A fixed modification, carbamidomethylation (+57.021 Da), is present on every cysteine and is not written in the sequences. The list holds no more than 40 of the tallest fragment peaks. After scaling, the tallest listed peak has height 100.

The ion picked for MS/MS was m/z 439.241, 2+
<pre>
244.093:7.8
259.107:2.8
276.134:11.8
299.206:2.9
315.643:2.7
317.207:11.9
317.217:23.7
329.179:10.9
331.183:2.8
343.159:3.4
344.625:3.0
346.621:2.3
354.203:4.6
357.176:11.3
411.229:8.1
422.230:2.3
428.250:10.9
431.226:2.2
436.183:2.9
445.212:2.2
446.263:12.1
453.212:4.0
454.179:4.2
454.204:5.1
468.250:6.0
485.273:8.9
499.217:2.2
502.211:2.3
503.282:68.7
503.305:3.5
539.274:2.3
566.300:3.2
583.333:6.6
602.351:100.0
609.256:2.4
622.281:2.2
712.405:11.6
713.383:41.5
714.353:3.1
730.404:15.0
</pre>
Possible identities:
#1 FQVGEGLK - 99%
Monoisotopic mass: 876.4705 Da
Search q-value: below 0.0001
Taxon: Caulobacter vibrioides
Observed mass: 876.467 Da
Marked peaks:
<pre>
244.093:7.8 = int(GEG)
259.107:2.8 = b2-NH3
276.134:11.8 = b2
299.206:2.9 = y3-H2O
315.643:2.7 = ?
317.207:11.9 = ?
317.217:23.7 = y3
329.179:10.9 = ?
331.183:2.8 = ?
343.159:3.4 = int(VGEG)
344.625:3.0 = ?
346.621:2.3 = ?
354.203:4.6 = ?
357.176:11.3 = int(GEGL)
411.229:8.1 = ?
422.230:2.3 = ?
428.250:10.9 = y4-H2O
431.226:2.2 = ?
436.183:2.9 = ?
445.212:2.2 = ?
446.263:12.1 = y4
453.212:4.0 = ?
454.179:4.2 = ?
454.204:5.1 = ?
468.250:6.0 = ?
485.273:8.9 = y5-H2O
499.217:2.2 = ?
502.211:2.3 = ?
503.282:68.7 = y5
503.305:3.5 = ?
539.274:2.3 = ?
566.300:3.2 = ?
583.333:6.6 = ?
602.351:100.0 = y6
609.256:2.4 = ?
622.281:2.2 = ?
712.405:11.6 = y7-H2O
713.383:41.5 = y7-NH3
714.353:3.1 = ?
730.404:15.0 = y7
</pre>

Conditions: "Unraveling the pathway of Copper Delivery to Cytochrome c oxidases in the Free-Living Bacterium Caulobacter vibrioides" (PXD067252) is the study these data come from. The sample was obtained from Caulobacter vibrioides NA1000. Sample details: strain: NA1000; material: whole cells. Digestion enzyme: trypsin. Spectrometer: timsTOF Pro.